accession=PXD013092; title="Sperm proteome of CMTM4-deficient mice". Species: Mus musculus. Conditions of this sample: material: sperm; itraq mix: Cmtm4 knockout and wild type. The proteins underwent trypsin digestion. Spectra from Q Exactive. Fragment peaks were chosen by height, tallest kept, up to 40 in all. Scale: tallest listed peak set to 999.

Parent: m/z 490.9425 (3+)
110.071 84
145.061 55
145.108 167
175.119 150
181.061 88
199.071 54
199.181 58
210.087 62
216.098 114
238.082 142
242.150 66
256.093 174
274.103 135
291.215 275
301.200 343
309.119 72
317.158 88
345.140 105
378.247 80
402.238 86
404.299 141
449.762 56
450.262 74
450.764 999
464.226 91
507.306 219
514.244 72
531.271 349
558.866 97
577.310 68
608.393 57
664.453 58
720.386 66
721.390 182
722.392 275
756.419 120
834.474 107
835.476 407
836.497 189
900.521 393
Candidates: {"[+42.0106]-SSGALLPK[+144.1021]PQMR": 0.99}
PTMs: acetylation on the N-terminus and an iTRAQ 4-plex tag on K8
Calculated monoisotopic mass: 1469.8146 Da
Source protein: Cytochrome c oxidase subunit 6C (Cox6c, Q9CPQ1)
Residues: 2-13
Measured neutral mass: 1469.806 Da
Fragment assignments: 175.12 y1 +R, 531.27 y4 +PQM, 402.24 y5^2 +K[+144.1021], 900.52 y6 +P, 450.76 y6^2, 507.31 y7^2 +L, 274.10 b3 +[+42.0106]-SSG, 345.14 b4 +A, 514.24 y4-NH3, 199.07 b2-H2O, 256.09 b3-H2O, 145.06 internal SG, 216.10 internal SGA, 242.15 internal GAL, 145.11 whole tag